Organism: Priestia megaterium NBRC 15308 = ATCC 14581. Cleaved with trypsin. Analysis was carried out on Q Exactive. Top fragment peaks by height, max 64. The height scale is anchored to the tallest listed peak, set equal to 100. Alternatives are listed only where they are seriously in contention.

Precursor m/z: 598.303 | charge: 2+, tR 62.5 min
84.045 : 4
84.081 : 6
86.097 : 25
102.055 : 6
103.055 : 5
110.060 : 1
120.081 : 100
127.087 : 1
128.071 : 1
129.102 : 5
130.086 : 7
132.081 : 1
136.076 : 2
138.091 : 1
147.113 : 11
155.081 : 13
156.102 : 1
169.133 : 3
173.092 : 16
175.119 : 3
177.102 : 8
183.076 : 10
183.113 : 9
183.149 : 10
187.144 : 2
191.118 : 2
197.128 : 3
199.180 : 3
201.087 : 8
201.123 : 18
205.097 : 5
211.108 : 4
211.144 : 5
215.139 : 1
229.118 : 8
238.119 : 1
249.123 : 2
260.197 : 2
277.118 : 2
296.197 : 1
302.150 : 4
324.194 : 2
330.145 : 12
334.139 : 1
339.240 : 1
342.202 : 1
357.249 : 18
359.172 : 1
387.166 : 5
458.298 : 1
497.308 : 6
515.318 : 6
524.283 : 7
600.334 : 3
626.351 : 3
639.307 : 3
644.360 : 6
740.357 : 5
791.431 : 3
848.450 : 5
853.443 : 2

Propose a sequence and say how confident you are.
EAFGFEGTPIK 0.99

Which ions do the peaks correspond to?
immonium F = 120.081; immonium L/I = 86.097; y3 = 357.249; a2 = 173.092; b3-H2O = 330.145; y1 = 147.113; internal-PI-CO = 183.149; b2-H2O = 183.076; internal-FG-CO = 177.102; b2 = 201.087; y1-NH3 = 130.086; immonium K-NH3 = 84.081; y5 = 515.318; y6 = 644.360; a1 = 102.055; y5-H2O = 497.308; internal-FG = 205.097; y8 = 848.450; internal-PI = 211.144; y1-H2O = 129.102; b4-H2O = 387.166; immonium E-H2O = 84.045; y6-H2O = 626.351; y7 = 791.431; internal-FE = 277.118; y2 = 260.197; internal-FE-CO = 249.123; internal-GFE = 334.139; y3-H2O = 339.240; y4 = 458.298
Likely co-fragmented peptide: EVLLTDTTFR, 2+, precursor 597.82. Ions: y1 = 175.119; b2 = 229.118; b3 = 342.202; y4 = 524.283; y5 = 639.307; y6 = 740.357; y7 = 853.443